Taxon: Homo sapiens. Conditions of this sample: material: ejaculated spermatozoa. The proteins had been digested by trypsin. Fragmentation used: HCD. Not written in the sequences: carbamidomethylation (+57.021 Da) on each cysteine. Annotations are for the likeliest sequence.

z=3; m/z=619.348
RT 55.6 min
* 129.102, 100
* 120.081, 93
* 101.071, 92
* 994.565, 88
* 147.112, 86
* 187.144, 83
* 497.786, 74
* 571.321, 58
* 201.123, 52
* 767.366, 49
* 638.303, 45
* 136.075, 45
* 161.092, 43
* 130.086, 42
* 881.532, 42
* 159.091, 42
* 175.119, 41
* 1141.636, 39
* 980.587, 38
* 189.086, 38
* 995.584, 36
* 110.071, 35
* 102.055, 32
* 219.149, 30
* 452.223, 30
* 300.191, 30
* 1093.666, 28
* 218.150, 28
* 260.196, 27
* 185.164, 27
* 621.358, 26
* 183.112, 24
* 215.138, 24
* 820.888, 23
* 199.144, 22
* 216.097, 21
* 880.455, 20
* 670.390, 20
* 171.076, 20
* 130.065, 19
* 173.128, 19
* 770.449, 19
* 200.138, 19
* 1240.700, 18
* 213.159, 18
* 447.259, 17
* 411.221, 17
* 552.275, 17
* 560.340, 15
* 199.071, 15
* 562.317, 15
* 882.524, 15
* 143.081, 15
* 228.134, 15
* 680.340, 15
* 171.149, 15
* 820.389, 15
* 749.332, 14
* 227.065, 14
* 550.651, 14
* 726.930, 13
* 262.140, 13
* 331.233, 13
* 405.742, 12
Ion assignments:
147.11  y_1
262.14  y_2
447.26  y_4
560.34  y_5
405.74  y_7^2+
994.57  y_9
497.79  y_9^2+
1141.64  y_10
571.32  y_10^2+
1240.70  y_11
670.39  y_12^2+
726.93  y_13^2+
770.45  y_14^2+
189.09  b_2
129.10  y_1-18
130.09  y_1-17
562.32  y_10-18^2+
171.08  b_2-18
161.09  a_2
300.19  internal-SLV
101.07  imm(Q)
110.07  imm(H)
120.08  imm(F)
Assignment: TSQSLVVFPSHLLGKDK
Assignment confidence: 0.99
Next best: none in contention
Modified residues: none | Elemental formula: C84H138N22O25 | Calculated monoisotopic mass: 1855.0203 Da | Matched intensity: 47% | Backbone bonds with an ion: 12 of 16 | Source protein: Testis-expressed protein 44 (TEX44, Q53QW1) | Protein positions: 117-133 | Organism: Homo sapiens | Observed mass: 1855.022 Da